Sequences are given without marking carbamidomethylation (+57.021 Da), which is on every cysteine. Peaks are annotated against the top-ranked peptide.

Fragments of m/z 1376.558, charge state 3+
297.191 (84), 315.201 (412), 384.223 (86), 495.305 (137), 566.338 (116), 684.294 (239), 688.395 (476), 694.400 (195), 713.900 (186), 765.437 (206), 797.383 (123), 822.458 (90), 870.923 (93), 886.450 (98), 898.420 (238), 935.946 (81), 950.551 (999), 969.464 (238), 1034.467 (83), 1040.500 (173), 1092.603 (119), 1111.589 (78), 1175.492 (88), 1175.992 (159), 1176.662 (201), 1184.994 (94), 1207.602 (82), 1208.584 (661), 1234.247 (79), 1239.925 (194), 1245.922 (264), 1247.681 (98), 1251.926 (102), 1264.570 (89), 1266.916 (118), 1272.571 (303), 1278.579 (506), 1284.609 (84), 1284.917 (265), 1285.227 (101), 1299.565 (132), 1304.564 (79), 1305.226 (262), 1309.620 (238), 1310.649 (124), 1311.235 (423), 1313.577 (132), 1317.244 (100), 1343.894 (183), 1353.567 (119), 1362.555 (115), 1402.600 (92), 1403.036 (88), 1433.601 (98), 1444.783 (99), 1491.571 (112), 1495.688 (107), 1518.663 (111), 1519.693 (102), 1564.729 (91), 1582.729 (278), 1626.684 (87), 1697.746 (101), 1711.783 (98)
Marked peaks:
ion	m/z
y3-H2O	297.191
y3	315.201
y4-H3PO4	384.223
b5	495.305
b6	566.338
y6	684.294
b14^2	688.395
b7	694.400
b8	765.437
y7	797.383
b9	822.458
b17-H3PO4^2	870.923
y8	898.420
b10	950.551
y9	969.464
y10	1040.500
b21^2	1175.992
b12	1176.662
y12	1208.584
b13	1247.681
y23-NH3^2	1284.917
parent-H3PO4^3	1343.894
b15-H3PO4	1444.783
y14	1518.663
y16-H3PO4	1564.729
Proposed peptides:
1. ARPVAAQAGKPEAKS(ph)S(ph)EES(ph)ESDSGET(ph)PAAATLTTS(ph)PAK	20%
2. ARPVAAQAGKPEAKS(ph)S(ph)EES(ph)ESDS(ph)GETPAAATLTTS(ph)PAK	20%
3. ARPVAAQAGKPEAKS(ph)S(ph)EESES(ph)DSGET(ph)PAAATLTTS(ph)PAK	15%
4. ARPVAAQAGKPEAKS(ph)S(ph)EESES(ph)DS(ph)GETPAAATLTTS(ph)PAK	15%
5. something else	30%
The site of the modification is ambiguous.
Precursor neutral mass: 4126.652 Da

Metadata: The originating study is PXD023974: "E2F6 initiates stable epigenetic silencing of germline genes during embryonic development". Derived from Mus musculus. The sample: strain: E14TG2a embryonic stem cells; material: nuclear extract; genotype: control (no tagged E2F6); treatment: anti-HA immunoprecipitation. Data were collected on Q Exactive Plus.